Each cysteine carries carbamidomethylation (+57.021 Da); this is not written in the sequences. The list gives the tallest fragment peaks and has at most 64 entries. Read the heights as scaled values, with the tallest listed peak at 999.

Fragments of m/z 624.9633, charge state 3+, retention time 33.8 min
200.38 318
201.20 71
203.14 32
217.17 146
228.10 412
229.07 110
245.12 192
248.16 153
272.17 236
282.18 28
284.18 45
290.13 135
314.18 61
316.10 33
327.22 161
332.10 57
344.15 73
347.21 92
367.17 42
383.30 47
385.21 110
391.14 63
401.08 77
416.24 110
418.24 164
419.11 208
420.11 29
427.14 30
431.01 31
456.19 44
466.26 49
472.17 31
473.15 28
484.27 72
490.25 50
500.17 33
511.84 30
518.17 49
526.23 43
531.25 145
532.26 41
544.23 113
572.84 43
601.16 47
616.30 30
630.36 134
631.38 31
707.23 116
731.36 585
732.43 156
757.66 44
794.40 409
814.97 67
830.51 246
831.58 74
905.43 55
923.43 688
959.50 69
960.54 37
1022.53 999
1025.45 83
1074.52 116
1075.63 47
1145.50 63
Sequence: MLDYGMHPQQAISEPR - 0.90
Modified residues: none
Formula: C80H125N23O25S2
Intensity explained: 11%
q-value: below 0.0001
Protein match: Glutathione hydrolase-like YwrD proenzyme (ywrD, O05218)
Neutral mass: 1871.868 Da
Marked peaks: 272.17 y2 | 245.12 b2 | 217.17 a2 | 1025.45 y9 | 814.97 y14++ | 332.10 a3 | 383.30 y3-H2O | 757.66 y13++

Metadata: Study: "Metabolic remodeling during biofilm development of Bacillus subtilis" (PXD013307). Organism(s): Bacillus subtilis subsp. subtilis NCIB 3610 = ATCC 6051 = DSM 10. Sample details: strain: NCIB 3610; material: pellicle biofilm cells; time: 28 h. enzyme=trypsin. The method of fragmentation was HCD. Expect fragment mass errors of up to 0.5 m/z.